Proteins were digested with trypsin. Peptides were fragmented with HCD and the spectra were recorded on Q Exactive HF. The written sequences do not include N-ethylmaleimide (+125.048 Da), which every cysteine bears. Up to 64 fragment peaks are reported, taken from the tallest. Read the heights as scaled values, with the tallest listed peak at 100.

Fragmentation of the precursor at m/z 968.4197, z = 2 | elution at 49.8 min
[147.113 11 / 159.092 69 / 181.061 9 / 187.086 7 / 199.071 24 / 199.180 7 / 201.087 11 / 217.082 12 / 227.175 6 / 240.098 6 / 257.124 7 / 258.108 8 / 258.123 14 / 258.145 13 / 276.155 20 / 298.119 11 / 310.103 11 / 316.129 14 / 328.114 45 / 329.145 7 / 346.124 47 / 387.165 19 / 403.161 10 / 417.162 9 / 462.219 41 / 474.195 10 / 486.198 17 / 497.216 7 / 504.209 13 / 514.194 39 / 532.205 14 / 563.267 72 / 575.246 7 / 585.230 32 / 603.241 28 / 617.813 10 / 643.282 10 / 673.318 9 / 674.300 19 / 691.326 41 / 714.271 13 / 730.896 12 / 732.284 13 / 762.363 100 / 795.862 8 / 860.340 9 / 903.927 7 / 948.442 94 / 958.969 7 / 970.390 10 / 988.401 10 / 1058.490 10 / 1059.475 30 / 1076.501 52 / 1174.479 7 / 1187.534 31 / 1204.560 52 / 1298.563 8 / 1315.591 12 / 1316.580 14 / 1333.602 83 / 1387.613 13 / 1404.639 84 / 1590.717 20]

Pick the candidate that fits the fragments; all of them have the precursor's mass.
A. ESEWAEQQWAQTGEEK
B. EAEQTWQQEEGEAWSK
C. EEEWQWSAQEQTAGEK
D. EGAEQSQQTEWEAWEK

Candidate A.

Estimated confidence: 99%
Fragment ions:
- 147.113: y1
- 159.092: immonium W
- 199.071: b2-H2O
- 201.087: int. AE
- 217.082: b2
- 240.098: int. EQ-H2O
- 257.124: int. QQ
- 258.108: int. EQ
- 258.123: int. WA
- 258.145: y2-H2O
- 276.155: y2
- 298.119: int. EW-H2O
- 316.129: int. EW
- 328.114: b3-H2O
- 329.145: int. AEQ
- 346.124: b3
- 387.165: int. EWA
- 403.161: int. SEW
- 417.162: int. TGEE
- 462.219: y4
- 474.195: int. SEWA
- 504.209: a4
- 514.194: b4-H2O
- 532.205: b4
- 563.267: y5
- 575.246: a5
- 585.230: b5-H2O
- 603.241: b5
- 673.318: y6-H2O
- 674.300: y6-NH3
- 691.326: y6
- 714.271: b6-H2O
- 732.284: b6
- 762.363: y7
- 795.862: y13(2+)
- 860.340: b7
- 948.442: y8
- 970.390: b8-H2O
- 988.401: b8
- 1058.490: y9-H2O
- 1059.475: y9-NH3
- 1076.501: y9
- 1174.479: b9
- 1187.534: y10-NH3
- 1204.560: y10
- 1315.591: y11-H2O
- 1316.580: y11-NH3
- 1333.602: y11
- 1387.613: y12-NH3
- 1404.639: y12
- 1590.717: y13